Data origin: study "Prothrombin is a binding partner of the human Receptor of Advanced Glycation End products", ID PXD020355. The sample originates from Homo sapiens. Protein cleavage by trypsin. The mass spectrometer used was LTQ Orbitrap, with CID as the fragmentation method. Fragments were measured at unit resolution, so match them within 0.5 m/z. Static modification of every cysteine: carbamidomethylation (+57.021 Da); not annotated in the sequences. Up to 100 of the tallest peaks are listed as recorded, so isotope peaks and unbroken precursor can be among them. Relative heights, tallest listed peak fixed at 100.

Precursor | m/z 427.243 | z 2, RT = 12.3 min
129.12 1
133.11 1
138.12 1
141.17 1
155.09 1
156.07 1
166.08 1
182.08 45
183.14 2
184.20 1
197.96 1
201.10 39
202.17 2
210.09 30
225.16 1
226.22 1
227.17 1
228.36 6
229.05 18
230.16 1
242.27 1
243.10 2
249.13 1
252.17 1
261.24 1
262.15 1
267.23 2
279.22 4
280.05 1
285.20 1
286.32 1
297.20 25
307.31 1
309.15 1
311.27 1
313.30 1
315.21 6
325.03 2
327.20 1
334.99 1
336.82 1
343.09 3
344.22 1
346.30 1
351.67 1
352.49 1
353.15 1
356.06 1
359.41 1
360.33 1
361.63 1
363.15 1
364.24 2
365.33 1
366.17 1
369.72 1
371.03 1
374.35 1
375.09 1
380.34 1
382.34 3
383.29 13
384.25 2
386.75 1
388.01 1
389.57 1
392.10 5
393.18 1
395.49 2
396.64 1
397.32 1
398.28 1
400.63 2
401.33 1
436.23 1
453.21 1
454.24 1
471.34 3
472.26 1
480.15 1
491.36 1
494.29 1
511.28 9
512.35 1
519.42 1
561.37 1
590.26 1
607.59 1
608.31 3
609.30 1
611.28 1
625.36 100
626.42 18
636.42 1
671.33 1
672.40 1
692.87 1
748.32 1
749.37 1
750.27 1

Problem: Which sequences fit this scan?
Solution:
1. DILEHVK - high, 99%

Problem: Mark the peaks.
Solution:
625.36,y5+
201.10,a2+
229.05,b2+
626.42,y5+ M+1
383.29,y3+
471.34,b4+
384.25,y3+ M+1
472.26,b4+ M+1

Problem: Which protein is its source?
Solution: Apolipoprotein B-100 (APOB, P04114), residues 2312 to 2318.

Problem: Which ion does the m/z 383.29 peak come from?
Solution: The peak at m/z 383.29 is the ion y3+, which here means the last 3 residues (HVK), charge 1+.

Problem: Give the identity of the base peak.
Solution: The identity of the m/z 625.36 peak is y5+: the last 5 residues (LEHVK), charge 1+.

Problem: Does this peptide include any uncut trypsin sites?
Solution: None present.